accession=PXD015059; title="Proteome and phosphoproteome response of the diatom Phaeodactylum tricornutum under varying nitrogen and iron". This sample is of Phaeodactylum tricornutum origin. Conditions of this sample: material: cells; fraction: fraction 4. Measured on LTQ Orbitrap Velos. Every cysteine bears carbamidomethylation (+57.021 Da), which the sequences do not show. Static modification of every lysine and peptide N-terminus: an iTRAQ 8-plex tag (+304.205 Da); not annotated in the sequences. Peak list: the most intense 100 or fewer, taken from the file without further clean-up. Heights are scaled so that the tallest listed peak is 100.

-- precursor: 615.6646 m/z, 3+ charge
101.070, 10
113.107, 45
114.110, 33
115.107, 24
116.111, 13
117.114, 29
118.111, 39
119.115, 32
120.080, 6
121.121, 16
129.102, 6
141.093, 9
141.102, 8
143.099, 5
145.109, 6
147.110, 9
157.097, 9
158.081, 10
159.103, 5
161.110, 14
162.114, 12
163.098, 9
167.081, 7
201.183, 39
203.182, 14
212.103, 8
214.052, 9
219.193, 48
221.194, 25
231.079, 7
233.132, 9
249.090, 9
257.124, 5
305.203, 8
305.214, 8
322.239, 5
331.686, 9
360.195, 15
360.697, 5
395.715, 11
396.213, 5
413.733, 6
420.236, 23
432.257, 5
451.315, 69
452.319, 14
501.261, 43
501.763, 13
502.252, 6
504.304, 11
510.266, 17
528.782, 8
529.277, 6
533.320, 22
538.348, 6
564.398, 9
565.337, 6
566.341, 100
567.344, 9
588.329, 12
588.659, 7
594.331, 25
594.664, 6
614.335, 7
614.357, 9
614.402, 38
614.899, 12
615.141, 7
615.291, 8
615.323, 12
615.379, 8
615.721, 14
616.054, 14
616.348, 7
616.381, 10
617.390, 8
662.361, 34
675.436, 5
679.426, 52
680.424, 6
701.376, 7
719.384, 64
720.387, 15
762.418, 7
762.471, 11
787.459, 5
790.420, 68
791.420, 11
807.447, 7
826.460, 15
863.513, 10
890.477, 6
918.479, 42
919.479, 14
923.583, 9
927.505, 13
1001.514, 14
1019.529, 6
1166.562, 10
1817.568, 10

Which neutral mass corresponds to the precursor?
1843.972 Da, calculated as (m/z − 1.00728) × 3.

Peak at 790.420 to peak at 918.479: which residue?
gap=128.059; residue=glutamine (Q); residue mass=128.059

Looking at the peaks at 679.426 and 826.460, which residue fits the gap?
Between the peaks lies a gap of 147.034, matching methionine (M) with oxidation, for which the residue mass is 147.035.

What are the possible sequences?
{"DLEGAQTM[+15.9949]IDK": "very strong"}

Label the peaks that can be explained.
y1 +K 451.315; y2 +D 566.341; y3 +I 679.426; y4 +M[+15.9949] 826.460; y4^2+ 413.733; y5 +T 927.505; b1 +D 420.236; b2 +L 533.320; b3 +E 662.361; b4 +G 719.384; b5 +A 790.420; b6 +Q 918.479; b7 +T 1019.529; b8 +M[+15.9949] 1166.562; y4-CH4SO 762.471; y5-CH4SO 863.513; b4-H2O 701.376; b7-H2O 1001.514; a5 762.418; a6 890.477; precursor-CH4SO^3+ 594.331; internal TM[+15.9949]-H2O 231.079; internal TM[+15.9949] 249.090; internal GAQ 257.124; imm(Q) 101.070; cleaved tag 305.214; reporter 113.107; reporter 114.110; reporter 115.107; reporter 116.111; reporter 117.114; reporter 118.111; reporter 119.115; reporter 121.121; y1 isotope 452.319; y2 isotope 567.344; precursor-CH4SO^3+ isotope 594.664; y3 isotope 680.424; b4 isotope 720.387; b5 isotope 791.420; b6 isotope 919.479

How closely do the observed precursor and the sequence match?
Using the theoretical m/z of 615.6676, one obtains an error of -4.9 ppm.

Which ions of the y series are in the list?
y1, y2, y3, y4 and y5.